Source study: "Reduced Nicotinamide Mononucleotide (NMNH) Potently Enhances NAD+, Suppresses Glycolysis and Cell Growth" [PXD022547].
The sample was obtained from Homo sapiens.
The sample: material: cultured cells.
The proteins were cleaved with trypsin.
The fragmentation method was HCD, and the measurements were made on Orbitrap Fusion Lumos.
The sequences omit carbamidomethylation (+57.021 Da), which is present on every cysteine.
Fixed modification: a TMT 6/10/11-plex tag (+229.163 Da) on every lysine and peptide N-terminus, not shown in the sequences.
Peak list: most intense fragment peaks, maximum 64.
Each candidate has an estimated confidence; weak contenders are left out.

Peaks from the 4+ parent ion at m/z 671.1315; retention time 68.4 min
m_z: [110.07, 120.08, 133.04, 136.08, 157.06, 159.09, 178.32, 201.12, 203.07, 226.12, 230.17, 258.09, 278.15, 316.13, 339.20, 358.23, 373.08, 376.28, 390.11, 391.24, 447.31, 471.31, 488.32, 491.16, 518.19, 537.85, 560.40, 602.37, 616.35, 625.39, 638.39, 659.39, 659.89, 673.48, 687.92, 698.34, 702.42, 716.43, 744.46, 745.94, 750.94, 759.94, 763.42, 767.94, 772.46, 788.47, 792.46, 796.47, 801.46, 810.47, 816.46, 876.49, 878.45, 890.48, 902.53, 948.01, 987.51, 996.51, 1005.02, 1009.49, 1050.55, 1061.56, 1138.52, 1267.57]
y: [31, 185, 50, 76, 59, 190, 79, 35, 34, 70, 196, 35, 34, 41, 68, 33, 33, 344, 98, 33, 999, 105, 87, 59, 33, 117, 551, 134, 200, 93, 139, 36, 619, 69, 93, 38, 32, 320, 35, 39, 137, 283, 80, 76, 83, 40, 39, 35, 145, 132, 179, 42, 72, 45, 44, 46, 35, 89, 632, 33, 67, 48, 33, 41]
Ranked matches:
1. TLSSKVEDLSTCNDLIAK, 99%
Modifications: only the fixed ones
Elemental formula: C107[13C]12H204N25[15N]3O38S
Precursor error: +1.6 ppm
Intensity explained: 65%
Bonds covered: 12 of 17
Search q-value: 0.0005
Protein: Oxysterol-binding protein 1 (OSBP, P22059)
Position in protein: 213-230
Species: Homo sapiens
Measured neutral mass: 2680.497 Da
Order taken from the database: T1-K5, N13-D14
Fragment annotation:
| m/z | ion |
|---|---|
| 376.28 | y1 |
| 447.31 | y2 |
| 560.40 | y3 |
| 673.48 | y4 |
| 488.32 | b5++ |
| 537.85 | b6++ |
| 602.37 | b7++ |
| 659.89 | b8++ |
| 716.43 | b9++ |
| 759.94 | b10++ |
| 810.47 | b11++ |
| 890.48 | b12++ |
| 1005.02 | b14++ |
| 1061.56 | b15++ |
| 750.94 | b10-H2O++ |
| 801.46 | b11-H2O++ |
| 996.51 | b14-NH3++ |
| 201.12 | int. LS |
| 390.11 | int. CND |
| 491.16 | int. TCND |
| 133.04 | immonium C(cam) |
| 230.17 | whole tag |
Probably co-isolated: AGLPGFYDPCVGEEKNLK (4+), giving b2 358.23, b3 471.31, b5 625.39, b6 772.46, b8 1050.55